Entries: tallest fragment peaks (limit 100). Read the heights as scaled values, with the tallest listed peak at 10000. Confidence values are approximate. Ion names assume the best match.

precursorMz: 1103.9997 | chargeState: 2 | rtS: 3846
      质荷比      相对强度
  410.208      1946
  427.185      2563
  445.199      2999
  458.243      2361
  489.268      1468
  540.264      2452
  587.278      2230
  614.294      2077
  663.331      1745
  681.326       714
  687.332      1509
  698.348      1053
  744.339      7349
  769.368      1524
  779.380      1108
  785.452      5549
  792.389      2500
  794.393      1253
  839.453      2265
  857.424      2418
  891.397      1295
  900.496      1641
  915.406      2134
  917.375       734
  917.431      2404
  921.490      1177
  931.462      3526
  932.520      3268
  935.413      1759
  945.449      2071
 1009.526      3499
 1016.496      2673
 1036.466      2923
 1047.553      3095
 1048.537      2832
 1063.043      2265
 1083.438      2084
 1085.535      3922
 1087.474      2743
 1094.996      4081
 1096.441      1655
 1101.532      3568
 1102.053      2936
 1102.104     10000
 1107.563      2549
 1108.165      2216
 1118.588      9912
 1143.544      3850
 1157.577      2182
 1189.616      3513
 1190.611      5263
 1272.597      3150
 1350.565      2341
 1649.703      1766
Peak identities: y5 (614.294) | y12 (1350.565) | y15 +DAL (1649.703) | b4 (445.199) | b7 +IDA (744.339) | b8 +L (857.424) | b11 +GQT (1143.544) | y8-18 (915.406) | b4-18 (427.185) | b5-18 (540.264) | precursor-18(2+) (1094.996)
Interpretation: [+42.0106]-SDISIDALGQTMGDFSNHEK [0.90]
PTMs: acetylation on the N-terminus
Precursor mass error: +0.0 ppm
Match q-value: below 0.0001
Precursor neutral mass: 2205.985 Da
Residues the ladder does not order: S1-S4, D6-A7, G9-T11, M12-F15, S16-K20

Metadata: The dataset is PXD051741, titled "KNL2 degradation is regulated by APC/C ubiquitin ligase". This one is from Arabidopsis thaliana. Experimental condition: extract: IgG bead affinity purification, in-gel tryptic digest. Cleaved with trypsin. Acquisition was done on maXis.